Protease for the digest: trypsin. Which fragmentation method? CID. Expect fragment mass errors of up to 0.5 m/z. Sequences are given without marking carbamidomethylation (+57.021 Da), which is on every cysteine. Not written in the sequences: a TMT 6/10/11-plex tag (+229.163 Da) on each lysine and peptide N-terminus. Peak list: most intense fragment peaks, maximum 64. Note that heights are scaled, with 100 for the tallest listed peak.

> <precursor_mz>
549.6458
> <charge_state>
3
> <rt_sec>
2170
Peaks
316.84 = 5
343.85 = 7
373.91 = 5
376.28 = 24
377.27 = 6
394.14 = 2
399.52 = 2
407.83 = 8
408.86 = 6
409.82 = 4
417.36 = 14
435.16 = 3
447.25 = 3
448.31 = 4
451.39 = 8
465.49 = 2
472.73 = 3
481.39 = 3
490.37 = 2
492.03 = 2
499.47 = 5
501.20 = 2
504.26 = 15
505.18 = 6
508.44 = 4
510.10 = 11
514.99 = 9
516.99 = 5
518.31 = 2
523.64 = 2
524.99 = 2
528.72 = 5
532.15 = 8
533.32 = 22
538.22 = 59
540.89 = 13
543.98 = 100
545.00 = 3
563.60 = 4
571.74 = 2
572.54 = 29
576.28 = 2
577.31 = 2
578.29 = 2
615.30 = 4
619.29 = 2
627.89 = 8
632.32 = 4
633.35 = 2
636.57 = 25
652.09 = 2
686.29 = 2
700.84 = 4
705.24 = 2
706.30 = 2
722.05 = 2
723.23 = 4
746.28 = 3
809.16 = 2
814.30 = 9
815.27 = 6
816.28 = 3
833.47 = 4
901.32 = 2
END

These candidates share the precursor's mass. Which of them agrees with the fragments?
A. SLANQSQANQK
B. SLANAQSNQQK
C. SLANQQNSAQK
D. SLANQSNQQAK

B
b and y ion matches: 7 for A, 15 for B, 6 for C and 7 for D.

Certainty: very strong
Interpreted peaks:
376.28: y1
377.27: y1 isotope
417.36: y5^2
504.26: y2
505.18: y2 isotope
543.98: parent-H2O^3
572.54: b9^2
632.32: y3
633.35: y3 isotope
636.57: b10^2
686.29: b5
746.28: y4
814.30: b6
815.27: b6 isotope
833.47: y5
901.32: b7